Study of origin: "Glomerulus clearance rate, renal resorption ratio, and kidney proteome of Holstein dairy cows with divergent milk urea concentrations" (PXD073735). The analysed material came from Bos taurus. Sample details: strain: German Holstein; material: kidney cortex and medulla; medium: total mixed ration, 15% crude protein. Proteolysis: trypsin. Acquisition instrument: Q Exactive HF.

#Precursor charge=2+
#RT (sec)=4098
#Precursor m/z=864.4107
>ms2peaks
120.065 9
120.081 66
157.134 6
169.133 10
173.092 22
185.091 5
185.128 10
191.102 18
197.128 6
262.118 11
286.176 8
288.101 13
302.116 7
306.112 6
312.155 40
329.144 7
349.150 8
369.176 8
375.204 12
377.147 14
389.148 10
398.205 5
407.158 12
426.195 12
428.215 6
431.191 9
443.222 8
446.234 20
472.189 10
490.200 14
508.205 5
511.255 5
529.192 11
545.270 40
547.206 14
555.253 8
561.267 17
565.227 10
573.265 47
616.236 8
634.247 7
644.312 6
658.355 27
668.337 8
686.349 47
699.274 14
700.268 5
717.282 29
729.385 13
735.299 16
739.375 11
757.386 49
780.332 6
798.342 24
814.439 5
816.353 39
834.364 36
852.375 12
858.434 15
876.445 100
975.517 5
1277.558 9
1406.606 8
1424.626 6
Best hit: SSMTTGSTVPVDGGFLAT - 99%
Calculated mass: 1726.8084 Da | Explained intensity: 52% | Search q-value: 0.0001 | Source protein: L-xylulose reductase (DCXR, Q1JP75) | Stretches of unproven order: S1-M3, S7-T8, P10-G14
Ion assignments: y1+ = 120.065, immonium F = 120.081, y2-H2O+ = 173.092, y2+ = 191.102, internal-GGF = 262.118, y3-H2O+ = 286.176, b3-H2O+ = 288.101, b3+ = 306.112, internal-PVD = 312.155, internal-VDGG = 329.144, internal-PVDG = 369.176, internal-GGFL = 375.204, internal-DGGF = 377.147, b4-H2O+ = 389.148, b4+ = 407.158, internal-PVDGG = 426.195, b5-H2O+ = 490.200, b5+ = 508.205, b6+ = 565.227, internal-PVDGGF = 573.265, b7-H2O+ = 634.247, b8-H2O+ = 735.299, b9-H2O+ = 834.364, b9+ = 852.375, y9-H2O+ = 858.434, y9+ = 876.445, y10+ = 975.517, b14+ = 1277.558, b15+ = 1424.626